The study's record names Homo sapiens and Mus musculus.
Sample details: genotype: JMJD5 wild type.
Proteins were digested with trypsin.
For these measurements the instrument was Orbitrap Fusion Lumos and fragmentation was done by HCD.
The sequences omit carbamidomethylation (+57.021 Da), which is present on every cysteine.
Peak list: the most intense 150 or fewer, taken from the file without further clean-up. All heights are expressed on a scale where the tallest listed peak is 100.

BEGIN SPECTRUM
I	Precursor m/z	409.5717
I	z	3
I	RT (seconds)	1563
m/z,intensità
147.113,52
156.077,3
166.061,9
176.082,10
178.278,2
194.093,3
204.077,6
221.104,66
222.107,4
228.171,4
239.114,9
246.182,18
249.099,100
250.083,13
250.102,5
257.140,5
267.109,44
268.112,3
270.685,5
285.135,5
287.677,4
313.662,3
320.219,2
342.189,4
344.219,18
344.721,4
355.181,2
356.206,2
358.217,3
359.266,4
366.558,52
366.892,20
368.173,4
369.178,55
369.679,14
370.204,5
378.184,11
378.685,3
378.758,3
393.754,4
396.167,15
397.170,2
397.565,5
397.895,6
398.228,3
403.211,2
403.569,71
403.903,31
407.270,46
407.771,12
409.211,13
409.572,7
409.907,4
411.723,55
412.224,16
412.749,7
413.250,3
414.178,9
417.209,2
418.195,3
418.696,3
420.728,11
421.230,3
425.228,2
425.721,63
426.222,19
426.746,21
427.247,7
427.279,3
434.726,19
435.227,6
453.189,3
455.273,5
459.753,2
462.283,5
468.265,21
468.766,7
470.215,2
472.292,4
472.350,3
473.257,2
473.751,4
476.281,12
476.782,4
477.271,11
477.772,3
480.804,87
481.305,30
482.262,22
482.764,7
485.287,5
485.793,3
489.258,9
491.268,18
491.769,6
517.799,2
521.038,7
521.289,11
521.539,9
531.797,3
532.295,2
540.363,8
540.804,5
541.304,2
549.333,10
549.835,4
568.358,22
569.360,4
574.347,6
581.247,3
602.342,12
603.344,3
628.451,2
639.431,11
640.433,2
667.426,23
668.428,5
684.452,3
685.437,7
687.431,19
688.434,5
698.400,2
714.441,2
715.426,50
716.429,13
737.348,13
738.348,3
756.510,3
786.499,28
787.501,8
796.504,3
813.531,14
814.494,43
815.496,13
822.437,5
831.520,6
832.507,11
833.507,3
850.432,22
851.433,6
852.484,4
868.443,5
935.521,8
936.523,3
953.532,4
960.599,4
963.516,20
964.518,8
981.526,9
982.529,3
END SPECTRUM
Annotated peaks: 147.11 [y1 +K]; 246.18 [y2 +V]; 359.27 [y3 +L]; 472.35 [y4 +L]; 628.45 [y5 +R]; 756.51 [y6 +Q]; 378.76 [y6^2]; 813.53 [y7 +G]; 407.27 [y7^2]; 960.60 [y8 +F]; 480.80 [y8^2]; 549.33 [y9^2 +H]; 366.56 [y9^3]; 267.11 [b2 +EH]; 414.18 [b3 +F]; 378.18 [b6^2 +GQR]; 868.44 [b7 +L]; 434.73 [b7^2]; 981.53 [b8 +L]; 491.27 [b8^2]; 540.80 [b9^2 +V]; 228.17 [y2-H2O]; 796.50 [y7-NH3]; 472.29 [y8-NH3^2]; 249.10 [b2-H2O]; 396.17 [b3-H2O]; 453.19 [b4-H2O]; 581.25 [b5-H2O]; 737.35 [b6-H2O]; 369.18 [b6-H2O^2]; 850.43 [b7-H2O]; 425.72 [b7-H2O^2]; 963.52 [b8-H2O]; 482.26 [b8-H2O^2]; 531.80 [b9-H2O^2]; 239.11 [a2]; 953.53 [a8]; 403.57 [parent-H2O^3]; 409.57 [parent^3]; 257.14 [internal-HF-CO]; 285.14 [internal-HF]; 342.19 [internal-GQR]; 455.27 [internal-GQRL]; 470.22 [internal-HFGQ]; 489.26 [internal-FGQR]; 250.10 [b2-H2O 13C]; 268.11 [b2 13C]; 366.89 [y9^3 13C]; 369.68 [b6-H2O^2 13C]; 378.69 [b6^2 13C]; 397.17 [b3-H2O 13C]; 403.90 [parent-H2O^3 13C]; 407.77 [y7^2 13C]; 409.91 [parent^3 13C]; 426.22 [b7-H2O^2 13C]; 435.23 [b7^2 13C]; 481.31 [y8^2 13C]; 482.76 [b8-H2O^2 13C]; 491.77 [b8^2 13C]; 532.30 [b9-H2O^2 13C]; 541.30 [b9^2 13C]; 549.84 [y9^2 13C]; 738.35 [b6-H2O 13C]; 851.43 [b7-H2O 13C]; 964.52 [b8-H2O 13C]; 982.53 [b8 13C]
Call: EHFGQRLLVK
Probability: 0.75
Runners-up: EHFGQRILVK (0.25)